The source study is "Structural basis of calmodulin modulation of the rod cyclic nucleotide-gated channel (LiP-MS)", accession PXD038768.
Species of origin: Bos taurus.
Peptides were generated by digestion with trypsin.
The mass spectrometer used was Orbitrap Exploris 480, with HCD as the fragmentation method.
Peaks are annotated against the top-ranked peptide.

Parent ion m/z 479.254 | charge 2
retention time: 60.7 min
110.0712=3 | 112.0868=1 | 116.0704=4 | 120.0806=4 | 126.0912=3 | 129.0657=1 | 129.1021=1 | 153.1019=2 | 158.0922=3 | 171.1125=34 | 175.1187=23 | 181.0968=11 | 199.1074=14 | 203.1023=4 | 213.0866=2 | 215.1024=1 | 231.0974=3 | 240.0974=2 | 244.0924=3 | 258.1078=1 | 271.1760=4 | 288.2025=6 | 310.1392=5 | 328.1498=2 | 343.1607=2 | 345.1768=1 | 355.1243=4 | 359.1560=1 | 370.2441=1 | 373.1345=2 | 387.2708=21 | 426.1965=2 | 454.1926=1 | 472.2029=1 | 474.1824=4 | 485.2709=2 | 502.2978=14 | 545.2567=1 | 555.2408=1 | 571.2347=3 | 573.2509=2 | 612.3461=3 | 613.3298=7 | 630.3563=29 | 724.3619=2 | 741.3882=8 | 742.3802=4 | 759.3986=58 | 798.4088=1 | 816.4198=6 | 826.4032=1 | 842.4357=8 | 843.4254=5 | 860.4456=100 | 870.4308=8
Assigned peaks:
y1	175.1187
y2	288.2025
y3	387.2708
y4	502.2978
y5	630.3563
y6	759.3986
y7	860.4456
b2	199.1074
b3	328.1498
b5	571.2347
y1-17	158.0922
y2-17	271.1760
y3-17	370.2441
y4-17	485.2709
y5-18	612.3461
y5-17	613.3298
y6-18	741.3882
y7-18	842.4357
y7-17	843.4254
b2-18	181.0968
b3-18	310.1392
a2	171.1125
TE-28 internal	203.1023
TE-18 internal	213.0866
DV internal	215.1024
TE internal	231.0974
EQ-18 internal	240.0974
QD internal	244.0924
EQ internal	258.1078
QDV internal	343.1607
EQD-18 internal	355.1243
TEQ internal	359.1560
EQD internal	373.1345
EQDV internal	472.2029
TEQD internal	474.1824
R-17 immonium	112.0868
Best hit: PTEQDVLR (confidence 99%)
PTMs: none
Calculated mass: 956.4927 Da
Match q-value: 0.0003
Source protein: Guanine nucleotide-binding protein G(t) subunit alpha-1 (GNAT1, P04695)
Protein's organism: Bos taurus
Termini: one end was not made by the enzyme